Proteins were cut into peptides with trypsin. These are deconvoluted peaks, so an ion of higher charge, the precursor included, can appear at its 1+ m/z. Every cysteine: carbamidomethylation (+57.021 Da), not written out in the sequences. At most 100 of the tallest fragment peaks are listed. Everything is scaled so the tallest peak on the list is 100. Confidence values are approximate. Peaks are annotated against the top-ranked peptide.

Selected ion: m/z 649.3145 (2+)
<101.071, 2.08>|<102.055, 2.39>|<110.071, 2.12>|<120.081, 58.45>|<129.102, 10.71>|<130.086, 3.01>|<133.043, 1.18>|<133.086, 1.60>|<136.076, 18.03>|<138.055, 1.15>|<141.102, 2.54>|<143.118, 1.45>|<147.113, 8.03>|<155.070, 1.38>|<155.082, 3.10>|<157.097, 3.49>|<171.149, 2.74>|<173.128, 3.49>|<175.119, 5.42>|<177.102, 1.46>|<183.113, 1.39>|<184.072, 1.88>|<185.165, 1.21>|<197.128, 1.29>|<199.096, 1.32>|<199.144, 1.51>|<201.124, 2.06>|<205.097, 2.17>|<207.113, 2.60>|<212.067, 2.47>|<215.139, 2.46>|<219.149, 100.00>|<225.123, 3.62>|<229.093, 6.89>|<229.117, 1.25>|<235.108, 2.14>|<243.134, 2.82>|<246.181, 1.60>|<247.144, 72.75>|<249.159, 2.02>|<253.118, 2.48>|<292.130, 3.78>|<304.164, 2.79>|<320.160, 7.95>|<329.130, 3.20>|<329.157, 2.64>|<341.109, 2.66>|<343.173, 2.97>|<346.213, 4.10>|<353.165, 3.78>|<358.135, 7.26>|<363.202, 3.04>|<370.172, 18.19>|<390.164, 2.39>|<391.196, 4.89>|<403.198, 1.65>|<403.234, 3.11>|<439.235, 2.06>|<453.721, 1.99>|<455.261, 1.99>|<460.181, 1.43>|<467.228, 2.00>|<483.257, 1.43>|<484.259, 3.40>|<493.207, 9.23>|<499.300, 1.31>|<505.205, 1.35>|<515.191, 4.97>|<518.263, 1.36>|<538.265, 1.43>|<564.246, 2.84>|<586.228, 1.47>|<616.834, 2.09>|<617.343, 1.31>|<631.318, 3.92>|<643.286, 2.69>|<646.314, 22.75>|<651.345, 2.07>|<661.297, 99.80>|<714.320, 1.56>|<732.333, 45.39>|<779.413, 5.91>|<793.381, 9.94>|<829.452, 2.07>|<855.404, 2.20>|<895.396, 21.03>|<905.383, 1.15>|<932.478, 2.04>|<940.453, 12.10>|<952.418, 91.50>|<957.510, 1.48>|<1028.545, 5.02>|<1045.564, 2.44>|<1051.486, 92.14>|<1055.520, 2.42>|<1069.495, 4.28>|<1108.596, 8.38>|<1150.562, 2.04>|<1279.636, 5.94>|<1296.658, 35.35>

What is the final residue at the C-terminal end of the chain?
K (lysine).

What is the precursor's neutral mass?
That works out to 1296.614 Da: (m/z − 1.00728) × 2.

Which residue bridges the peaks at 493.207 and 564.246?
Gap 71.039: alanine (A), residue mass 71.037.

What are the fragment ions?
147.113: y1 +K, 493.207: y4 +CGE, 564.246: y5 +A, 661.297: y6 +P, 732.333: y7 +A, 895.396: y8 +Y, 952.418: y9 +G, 1051.486: y10 +V, 1150.562: y11 +V, 247.144: b2 +FV, 346.213: b3 +V, 403.234: b4 +G, 129.102: y1-H2O, 130.086: y1-NH3, 643.286: y6-H2O, 714.320: y7-H2O, 219.149: a2, 157.097: internal VG, 171.149: internal VV-CO, 199.144: internal VV, 207.113: internal YA-CO, 235.108: internal YA, 292.130: internal GYA, 320.160: internal VGY, 329.130: internal PAC, 391.196: internal VGYA, 403.198: internal YAPA, 515.191: internal PACGE, 102.055: immonium E, 120.081: immonium F, 133.043: immonium C(cam), 136.076: immonium Y

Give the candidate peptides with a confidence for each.
* FVVGYAPACGEK: 99%

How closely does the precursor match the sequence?
Theoretical m/z = 649.3159, thus error = -2.2 ppm.